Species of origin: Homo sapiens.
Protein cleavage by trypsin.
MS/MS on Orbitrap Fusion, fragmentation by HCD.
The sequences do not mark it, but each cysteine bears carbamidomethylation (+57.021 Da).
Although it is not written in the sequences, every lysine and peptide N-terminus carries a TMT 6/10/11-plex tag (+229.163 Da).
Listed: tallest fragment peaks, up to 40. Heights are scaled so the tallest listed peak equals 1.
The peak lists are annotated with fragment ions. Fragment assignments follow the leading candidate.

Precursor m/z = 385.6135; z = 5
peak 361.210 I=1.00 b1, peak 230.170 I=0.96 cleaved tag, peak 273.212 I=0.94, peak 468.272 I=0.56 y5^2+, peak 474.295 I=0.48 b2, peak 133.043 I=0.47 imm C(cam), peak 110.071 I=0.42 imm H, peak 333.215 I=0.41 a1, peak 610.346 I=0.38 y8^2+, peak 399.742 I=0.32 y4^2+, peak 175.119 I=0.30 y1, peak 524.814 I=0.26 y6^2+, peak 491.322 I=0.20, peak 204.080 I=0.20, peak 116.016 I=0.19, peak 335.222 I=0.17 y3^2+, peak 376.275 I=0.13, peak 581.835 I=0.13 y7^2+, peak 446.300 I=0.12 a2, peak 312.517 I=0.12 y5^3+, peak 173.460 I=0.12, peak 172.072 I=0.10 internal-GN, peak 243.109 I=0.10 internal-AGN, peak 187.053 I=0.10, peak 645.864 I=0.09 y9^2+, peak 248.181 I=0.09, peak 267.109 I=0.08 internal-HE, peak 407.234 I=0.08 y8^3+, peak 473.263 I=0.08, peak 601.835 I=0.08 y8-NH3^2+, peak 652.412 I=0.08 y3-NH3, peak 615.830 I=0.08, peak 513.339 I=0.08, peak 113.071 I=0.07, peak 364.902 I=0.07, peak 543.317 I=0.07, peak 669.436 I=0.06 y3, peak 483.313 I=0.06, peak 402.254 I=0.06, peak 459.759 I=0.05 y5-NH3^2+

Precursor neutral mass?
Result 1923.031 Da; calc: (m/z − 1.00728) × 5.

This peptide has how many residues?
It has 12 residues.

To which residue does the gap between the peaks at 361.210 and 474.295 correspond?
The gap amounts to 113.085; the matching residue is leucine or isoleucine (L/I) at residue mass 113.084.

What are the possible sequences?
1. MLCAGNLHEHKR | 99%

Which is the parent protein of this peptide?
Neurotrypsin (PRSS12, P56730), residues 806 to 817.

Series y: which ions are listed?
y1, y3, y4, y5, y6, y7, y8 and y9.